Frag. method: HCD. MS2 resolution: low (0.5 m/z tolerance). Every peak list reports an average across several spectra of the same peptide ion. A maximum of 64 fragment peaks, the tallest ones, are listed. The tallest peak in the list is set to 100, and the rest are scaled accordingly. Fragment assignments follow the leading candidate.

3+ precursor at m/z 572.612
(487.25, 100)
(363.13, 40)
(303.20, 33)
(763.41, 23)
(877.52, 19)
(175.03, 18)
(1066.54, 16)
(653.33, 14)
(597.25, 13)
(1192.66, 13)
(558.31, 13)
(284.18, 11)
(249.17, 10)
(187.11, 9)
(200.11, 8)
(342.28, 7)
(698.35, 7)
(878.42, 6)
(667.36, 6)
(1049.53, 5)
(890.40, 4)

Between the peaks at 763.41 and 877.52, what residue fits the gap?
The residue mass of asparagine (N) is 114.04, which matches the gap of 114.11.

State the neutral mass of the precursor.
1714.814 Da. Working: subtract the proton mass 1.00728 from the m/z, then multiply by 3.

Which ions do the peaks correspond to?
y1: 175.03
y3: 303.20
y5: 487.25
y7: 763.41
y8: 877.52
b6: 653.33
b9: 1066.54
b9-NH3: 1049.53
b12-H2O^2: 698.35
y8 13C: 878.42

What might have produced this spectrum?
1. YAMTDAWNIYLAAGR (0.99)

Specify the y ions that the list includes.
y1, y3, y5, y7 and y8.

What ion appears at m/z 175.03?
Ion y1 is the peak at m/z 175.03: the last residue (R), charge 1+.

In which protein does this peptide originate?
Pyrroloquinoline quinone transporter (pqqU, P76115), residues 455 to 469.